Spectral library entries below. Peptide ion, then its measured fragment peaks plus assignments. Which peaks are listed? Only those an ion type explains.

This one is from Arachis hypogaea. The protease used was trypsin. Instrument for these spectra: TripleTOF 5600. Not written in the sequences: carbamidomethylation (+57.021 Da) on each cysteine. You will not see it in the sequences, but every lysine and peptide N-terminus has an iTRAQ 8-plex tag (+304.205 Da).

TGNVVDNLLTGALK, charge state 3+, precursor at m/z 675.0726
> 305.211/233 intact tag
> 406.253/119 b1
> 451.321/999 y1
> 463.282/123 b2
> 559.305/177 b3-H2O
> 564.407/375 y2
> 577.327/539 b3
> 635.441/81 y3
> 692.453/288 y4
> 757.449/58 b5-H2O
> 775.465/138 b5
> 775.500/138 y5-H2O
> 793.504/281 y5
> 890.492/355 b6
> 906.581/57 y6
> 1004.516/621 b7
> 1117.630/198 b8
Est. probability: 99%

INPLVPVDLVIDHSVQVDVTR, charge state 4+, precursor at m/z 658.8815
> 110.071/145 immonium H
> 175.120/144 y1
> 312.160/370 int(PVD)
> 343.165/102 int(QVD)
> 375.232/163 y3
> 418.290/334 b1
> 425.239/228 int(PVDL)
> 524.315/175 int(PVDLV)
> 532.349/999 b2
> 578.302/88 y10 2+
> 629.405/126 b3
> 714.482/145 a4
> 717.401/111 y6
> 742.482/90 b4
> 798.411/80 y14 2+
> 816.461/137 y7
> 841.557/125 b5
> 886.471/84 y8-NH3
> 896.485/180 y16 2+
> 903.485/235 y8
> 1268.664/335 y11
Est. probability: 99%